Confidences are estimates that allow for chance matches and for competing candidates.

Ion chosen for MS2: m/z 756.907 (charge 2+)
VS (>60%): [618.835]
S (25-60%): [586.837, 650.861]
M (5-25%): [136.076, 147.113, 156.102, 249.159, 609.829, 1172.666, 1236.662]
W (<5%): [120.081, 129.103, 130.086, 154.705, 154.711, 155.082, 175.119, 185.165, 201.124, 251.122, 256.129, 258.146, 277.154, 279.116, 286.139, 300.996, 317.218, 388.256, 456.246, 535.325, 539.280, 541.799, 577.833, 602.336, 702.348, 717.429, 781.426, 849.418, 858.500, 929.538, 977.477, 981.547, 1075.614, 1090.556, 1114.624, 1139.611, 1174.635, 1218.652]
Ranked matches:
* YIPGTK(lac)M(ox)VFAGLK (prob. 0.75)
Fragment matches:
* 147.11 = y(1)
* 317.22 = y(3)
* 388.26 = y(4)
* 535.33 = y(5)
* 781.43 = y(7)
* 981.55 = y(8)
* 541.80 = y(9)++
* 1139.61 = y(10)
* 1236.66 = y(11)
* 618.84 = y(11)++
* 277.15 = b(2)
* 129.10 = y(1)-H2O
* 130.09 = y(1)-NH3
* 717.43 = y(7)-CH4SO
* 1075.61 = y(10)-CH4SO
* 1172.67 = y(11)-CH4SO
* 1218.65 = y(11)-H2O
* 586.84 = y(11)-CH4SO++
* 609.83 = y(11)-H2O++
* 249.16 = a(2)
* 155.08 = internal PG
* 256.13 = internal PGT
* 456.25 = internal PGTK(lac)
* 702.35 = internal PGTK(lac)M(ox)V
* 120.08 = immonium F
* 136.08 = immonium Y

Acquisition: Source species: Frankliniella sp. BIOUG14947-G11. Conditions of this sample: material: whole insect; extract: anti-lactyllysine immunoaffinity enrichment. Digest: trypsin. Fragment spectra were generated by HCD and measured on Q Exactive HF.